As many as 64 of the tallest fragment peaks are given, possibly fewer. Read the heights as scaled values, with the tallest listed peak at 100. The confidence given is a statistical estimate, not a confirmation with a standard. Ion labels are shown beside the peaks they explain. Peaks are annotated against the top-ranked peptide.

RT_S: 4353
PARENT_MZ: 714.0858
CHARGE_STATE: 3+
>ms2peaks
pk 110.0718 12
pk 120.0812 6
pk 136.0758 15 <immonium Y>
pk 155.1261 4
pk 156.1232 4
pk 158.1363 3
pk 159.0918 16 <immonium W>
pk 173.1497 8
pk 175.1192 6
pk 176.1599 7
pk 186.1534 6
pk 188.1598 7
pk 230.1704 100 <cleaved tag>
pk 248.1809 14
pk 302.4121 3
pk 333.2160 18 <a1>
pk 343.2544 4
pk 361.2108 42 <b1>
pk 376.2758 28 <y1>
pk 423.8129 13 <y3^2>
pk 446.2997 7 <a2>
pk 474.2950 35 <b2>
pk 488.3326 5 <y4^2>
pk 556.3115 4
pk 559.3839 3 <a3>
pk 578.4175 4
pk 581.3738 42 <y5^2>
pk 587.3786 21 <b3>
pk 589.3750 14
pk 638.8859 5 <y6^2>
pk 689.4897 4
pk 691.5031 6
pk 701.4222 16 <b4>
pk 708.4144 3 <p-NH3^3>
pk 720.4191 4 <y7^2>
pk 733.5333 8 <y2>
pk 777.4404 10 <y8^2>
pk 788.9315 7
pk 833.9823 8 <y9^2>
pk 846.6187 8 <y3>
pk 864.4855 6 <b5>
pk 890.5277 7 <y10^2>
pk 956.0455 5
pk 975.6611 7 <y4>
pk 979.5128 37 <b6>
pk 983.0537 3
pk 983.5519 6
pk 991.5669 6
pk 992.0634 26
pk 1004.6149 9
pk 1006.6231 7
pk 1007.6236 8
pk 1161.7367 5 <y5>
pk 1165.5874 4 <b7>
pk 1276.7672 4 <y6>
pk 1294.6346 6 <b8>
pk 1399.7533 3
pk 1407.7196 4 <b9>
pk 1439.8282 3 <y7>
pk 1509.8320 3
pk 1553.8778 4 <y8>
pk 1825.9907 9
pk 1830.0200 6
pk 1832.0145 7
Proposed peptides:
  [+229.1629]-MLLNYDWELK[+229.1629]K[+229.1629] (high, 99%)
PTMs: a TMT 6/10/11-plex tag on the N-terminus, a TMT 6/10/11-plex tag on K10 and a TMT 6/10/11-plex tag on K11 | Molecular formula: C92[13C]12H165N18[15N]3O24S | Monoisotopic mass: 2139.2371 Da | Precursor error: -0.7 ppm | Cleavages seen: 10 of 10 | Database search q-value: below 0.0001 | Protein match: Catalase-peroxidase (katG, Q31MN3) | Position in protein: 328-338 | Species: Synechococcus elongatus

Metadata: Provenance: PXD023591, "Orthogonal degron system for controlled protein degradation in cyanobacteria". The biological source of the sample is Synechococcus elongatus PCC 7942 = FACHB-805. Recorded for this sample: strain: PCC 7942; method: TMT labelling, nanoLC-MS/MS Q Exactive HF-X, HCD DDA; mixed conditions: uninduced, 2 h induced, 4 h induced degron system (3 replicates each). enzyme=trypsin.